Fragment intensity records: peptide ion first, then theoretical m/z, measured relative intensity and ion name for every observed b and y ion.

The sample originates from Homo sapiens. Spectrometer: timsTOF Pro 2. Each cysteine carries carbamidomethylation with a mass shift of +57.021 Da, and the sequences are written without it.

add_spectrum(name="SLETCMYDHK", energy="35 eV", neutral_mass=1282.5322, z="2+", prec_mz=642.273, peak_list=[
    (201.123, 17, "b2"),
    (284.172, 100, "y2"),
    (330.166, 15, "b3"),
    (399.199, 67, "y3"),
    (431.214, 12, "b4"),
    (562.262, 47, "y4"),
    (591.244, 22, "b5"),
    (693.302, 87, "y5"),
    (722.285, 23, "b6"),
    (853.333, 54, "y6"),
    (885.348, 14, "b7"),
    (954.381, 54, "y7"),
    (1083.423, 44, "y8")
])

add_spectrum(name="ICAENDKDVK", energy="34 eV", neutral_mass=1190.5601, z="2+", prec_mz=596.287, peak_list=[
    (274.122, 48, "b2"),
    (489.303, 77, "y4"),
    (604.330, 100, "y5"),
    (703.272, 34, "b6"),
    (718.373, 78, "y6"),
    (847.416, 81, "y7"),
    (918.453, 80, "y8"),
    (946.393, 38, "b8"),
    (1078.483, 38, "y9")
])

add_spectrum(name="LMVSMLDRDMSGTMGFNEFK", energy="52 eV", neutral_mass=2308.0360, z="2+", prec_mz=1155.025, peak_list=[
    (294.181, 100, "y2"),
    (431.232, 67, "b4"),
    (562.273, 50, "b5"),
    (684.335, 32, "y5"),
    (741.357, 28, "y6"),
    (790.384, 32, "b7"),
    (872.397, 61, "y7"),
    (946.485, 87, "b8"),
    (1061.512, 38, "b9"),
    (1248.539, 29, "y11"),
    (1279.584, 18, "b11"),
    (1363.566, 50, "y12"),
    (1437.653, 41, "b13")
])

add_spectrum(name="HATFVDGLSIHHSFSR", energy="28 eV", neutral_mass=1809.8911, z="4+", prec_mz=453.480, peak_list=[
    (310.151, 17, "b3"),
    (385.688, 59, "y6++"),
    (409.219, 63, "y3"),
    (442.230, 79, "y7++"),
    (457.219, 53, "b4"),
    (485.746, 41, "y8++"),
    (496.251, 95, "y4"),
    (542.288, 27, "y9++"),
    (556.288, 49, "b5"),
    (628.313, 46, "y11++"),
    (633.310, 100, "y5"),
    (728.336, 35, "b7"),
    (770.369, 36, "y6"),
    (970.485, 20, "y8")
])

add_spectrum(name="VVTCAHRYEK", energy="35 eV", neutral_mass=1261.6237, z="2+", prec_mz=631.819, peak_list=[
    (300.192, 100, "b3"),
    (439.219, 68, "y3"),
    (460.222, 68, "b4"),
    (531.260, 99, "b5"),
    (595.320, 26, "y4"),
    (732.379, 45, "y5"),
    (803.416, 58, "y6"),
    (824.420, 50, "b7"),
    (963.447, 86, "y7"),
    (987.483, 13, "b8"),
    (1064.494, 62, "y8")
])

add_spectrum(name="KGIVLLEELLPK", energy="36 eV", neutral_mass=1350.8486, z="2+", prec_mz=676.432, peak_list=[
    (244.166, 34, "y2"),
    (299.208, 35, "b3"),
    (357.250, 57, "y3"),
    (398.276, 100, "b4"),
    (511.360, 58, "b5"),
    (599.376, 12, "y5"),
    (624.444, 76, "b6"),
    (753.487, 12, "b7"),
    (841.503, 38, "y7"),
    (882.529, 60, "b8"),
    (954.587, 13, "y8"),
    (995.614, 11, "b9"),
    (1053.655, 11, "y9"),
    (1108.698, 49, "b10")
])

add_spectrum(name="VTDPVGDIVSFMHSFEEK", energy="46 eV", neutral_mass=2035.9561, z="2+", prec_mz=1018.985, peak_list=[
    (276.155, 19, "y2"),
    (405.198, 42, "y3"),
    (413.203, 9, "b4"),
    (512.271, 63, "b5"),
    (552.266, 100, "y4"),
    (569.293, 32, "b6"),
    (639.298, 42, "y5"),
    (684.320, 64, "b7"),
    (776.357, 32, "y6"),
    (797.404, 30, "b8"),
    (907.398, 43, "y7"),
    (983.504, 39, "b10"),
    (1054.466, 75, "y8"),
    (1141.498, 47, "y9"),
    (1240.567, 19, "y10"),
    (1353.651, 70, "y11"),
    (1468.678, 10, "y12"),
    (1485.704, 11, "b14"),
    (1525.699, 33, "y13")
])

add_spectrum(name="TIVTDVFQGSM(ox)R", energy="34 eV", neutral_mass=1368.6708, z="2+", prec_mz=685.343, peak_list=[
    (409.186, 29, "y3"),
    (466.208, 12, "y4"),
    (594.266, 24, "y5"),
    (741.335, 100, "y6"),
    (840.403, 40, "y7"),
    (955.430, 46, "y8"),
    (1155.546, 12, "y10")
])